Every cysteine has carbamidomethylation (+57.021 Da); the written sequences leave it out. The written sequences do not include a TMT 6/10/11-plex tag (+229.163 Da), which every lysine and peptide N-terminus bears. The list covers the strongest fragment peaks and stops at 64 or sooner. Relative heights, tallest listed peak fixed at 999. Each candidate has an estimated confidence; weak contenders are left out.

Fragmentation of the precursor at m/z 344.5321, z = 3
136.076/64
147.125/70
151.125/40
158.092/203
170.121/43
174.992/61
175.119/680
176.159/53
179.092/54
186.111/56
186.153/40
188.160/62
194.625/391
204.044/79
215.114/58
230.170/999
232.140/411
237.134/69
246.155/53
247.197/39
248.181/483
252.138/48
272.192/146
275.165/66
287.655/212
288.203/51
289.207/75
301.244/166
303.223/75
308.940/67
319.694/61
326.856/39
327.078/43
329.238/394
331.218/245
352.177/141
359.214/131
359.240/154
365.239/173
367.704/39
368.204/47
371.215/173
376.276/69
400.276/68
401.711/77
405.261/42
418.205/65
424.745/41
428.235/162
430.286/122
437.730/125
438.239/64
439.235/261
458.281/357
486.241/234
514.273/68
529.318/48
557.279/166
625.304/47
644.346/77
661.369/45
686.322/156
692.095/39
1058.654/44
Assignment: VEADRGR 99%
Modified residues: only the fixed ones
Elemental formula: C39[13C]4H75N14[15N]O14
Monoisotopic mass: 1030.5722 Da
Precursor error: +2.2 ppm
Intensity explained: 57%
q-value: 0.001
Organism: Homo sapiens
Observed mass: 1030.574 Da
Order not shown by the fragments: none
What each peak is:
175.119	y1+ +R
232.140	y2+ +G
194.625	y3++ +R
252.138	y4++ +D
287.655	y5++ +A
352.177	y6++ +E
329.238	b1+ +V
458.281	b2+ +E
529.318	b3+ +A
644.346	b4+ +D
158.092	y1-NH3+
215.114	y2-NH3+
371.215	y3-NH3+
186.111	y3-NH3++
486.241	y4-NH3+
557.279	y5-NH3+
686.322	y6-NH3+
301.244	a1+
430.286	a2+
230.170	whole tag

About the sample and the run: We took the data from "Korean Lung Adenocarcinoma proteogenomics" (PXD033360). Source organism: Homo sapiens. Recorded for this sample: material: lung tissue; clinical group: never-smoker lung adenocarcinoma without EGFR or ALK alteration; extract: tryptic peptides, high-pH reversed-phase fraction, global proteome; fraction: 10. The protein sample was treated with trypsin for digestion. For these measurements the instrument was Q Exactive and fragmentation was done by HCD.